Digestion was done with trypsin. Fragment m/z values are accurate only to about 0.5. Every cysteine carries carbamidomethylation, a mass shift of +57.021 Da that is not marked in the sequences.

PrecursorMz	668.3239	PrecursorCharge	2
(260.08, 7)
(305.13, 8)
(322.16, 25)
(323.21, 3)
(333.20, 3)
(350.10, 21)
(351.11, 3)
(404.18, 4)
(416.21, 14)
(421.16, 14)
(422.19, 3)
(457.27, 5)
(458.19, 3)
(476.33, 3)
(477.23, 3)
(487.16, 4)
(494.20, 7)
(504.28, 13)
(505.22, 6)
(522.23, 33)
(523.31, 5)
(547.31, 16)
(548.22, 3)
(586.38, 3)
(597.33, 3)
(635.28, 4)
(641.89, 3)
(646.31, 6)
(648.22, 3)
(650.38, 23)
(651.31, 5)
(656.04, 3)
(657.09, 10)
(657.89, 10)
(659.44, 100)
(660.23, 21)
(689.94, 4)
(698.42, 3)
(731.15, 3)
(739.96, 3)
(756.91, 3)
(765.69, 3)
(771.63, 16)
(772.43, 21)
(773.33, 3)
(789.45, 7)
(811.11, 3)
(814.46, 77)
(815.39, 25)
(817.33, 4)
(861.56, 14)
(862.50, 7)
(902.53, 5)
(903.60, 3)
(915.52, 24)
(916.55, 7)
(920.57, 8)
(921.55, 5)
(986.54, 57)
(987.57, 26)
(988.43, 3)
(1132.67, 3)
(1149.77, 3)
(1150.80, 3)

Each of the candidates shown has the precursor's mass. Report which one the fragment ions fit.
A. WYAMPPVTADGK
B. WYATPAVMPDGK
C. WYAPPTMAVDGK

B
Totals of matched b and y ions: 8 for A, 17 for B and 8 for C.

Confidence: 99%
Peaks accounted for:
416.21 y4
547.31 y5
646.31 y6
814.46 y8
915.52 y9
986.54 y10
350.10 b2
421.16 b3
522.23 b4
789.45 b7
920.57 b8
504.28 b4-H2O
772.43 b7-NH3
902.53 b8-H2O
322.16 a2
659.44 prec-H2O^2
351.11 b2 iso1
422.19 b3 iso1
523.31 b4 iso1
548.22 y5 iso1
773.33 b7-NH3 iso1
815.39 y8 iso1
903.60 b8-H2O iso1
916.55 y9 iso1
921.55 b8 iso1
987.57 y10 iso1